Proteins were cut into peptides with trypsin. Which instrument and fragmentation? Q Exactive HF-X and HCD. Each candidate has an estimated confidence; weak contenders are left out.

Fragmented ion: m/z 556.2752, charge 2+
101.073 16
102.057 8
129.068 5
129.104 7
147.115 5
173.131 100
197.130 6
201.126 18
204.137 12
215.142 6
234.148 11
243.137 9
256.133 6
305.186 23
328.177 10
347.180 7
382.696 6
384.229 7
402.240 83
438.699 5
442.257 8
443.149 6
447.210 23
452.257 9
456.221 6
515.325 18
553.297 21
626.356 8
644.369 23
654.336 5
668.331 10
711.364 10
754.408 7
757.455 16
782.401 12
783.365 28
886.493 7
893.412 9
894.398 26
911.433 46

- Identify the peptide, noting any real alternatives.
  SLQDDTFTGK
Conf.: 0.99

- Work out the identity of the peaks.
  101.073 [imm(Q)] | 129.104 [y1-H2O] | 147.115 [y1] | 173.131 [a2] | 201.126 [b2] | 204.137 [y2] | 305.186 [y3] | 447.210 [y8-H2O^2+] | 452.257 [y4] | 668.331 [y6] | 783.365 [y7] | 893.412 [y8-H2O] | 894.398 [y8-NH3]
Looks chimeric with: GRNPQTGAEIEIPASK/3 at m/z 556.64, with 234.148 [y2] | 328.177 [b3] | 402.240 [y4] | 515.325 [y5] | 644.369 [y6] | 654.336 [b6] | 711.364 [b7] | 757.455 [y7] | 782.401 [b8]